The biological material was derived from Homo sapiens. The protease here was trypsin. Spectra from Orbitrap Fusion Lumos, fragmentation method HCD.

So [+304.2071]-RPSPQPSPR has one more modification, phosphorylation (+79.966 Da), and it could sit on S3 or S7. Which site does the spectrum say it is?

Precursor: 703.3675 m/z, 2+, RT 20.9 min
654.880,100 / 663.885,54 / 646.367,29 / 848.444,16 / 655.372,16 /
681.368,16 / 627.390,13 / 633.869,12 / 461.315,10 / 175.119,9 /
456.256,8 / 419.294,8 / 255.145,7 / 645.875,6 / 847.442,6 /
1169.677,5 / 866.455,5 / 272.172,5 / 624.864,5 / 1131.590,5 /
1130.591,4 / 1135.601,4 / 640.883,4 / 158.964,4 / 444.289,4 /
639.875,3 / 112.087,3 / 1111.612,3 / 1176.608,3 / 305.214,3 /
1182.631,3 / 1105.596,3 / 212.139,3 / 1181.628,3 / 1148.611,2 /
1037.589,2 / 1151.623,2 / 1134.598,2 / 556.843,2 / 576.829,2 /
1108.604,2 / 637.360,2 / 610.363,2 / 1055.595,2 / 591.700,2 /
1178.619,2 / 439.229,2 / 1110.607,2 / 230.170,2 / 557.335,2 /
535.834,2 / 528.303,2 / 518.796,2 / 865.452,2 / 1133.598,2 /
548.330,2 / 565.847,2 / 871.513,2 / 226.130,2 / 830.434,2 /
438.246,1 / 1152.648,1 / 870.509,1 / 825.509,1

Result: site S3, [+304.2071]-RPS[+79.9663]PQPSPR. Ion evidence (y4 at 456.256 and y6 at 681.368) fits S3, not S7.

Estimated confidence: 0.99
Marked peaks:
immonium R-NH3	112.087
y1	175.119
y2-NH3	255.145
y2	272.172
intact tag	305.214
y4-H2O	438.246
y4-NH3	439.229
y4	456.256
b1	461.315
b7-H3PO4++	518.796
b3-H3PO4	627.390
y6	681.368
y8-H3PO4	847.442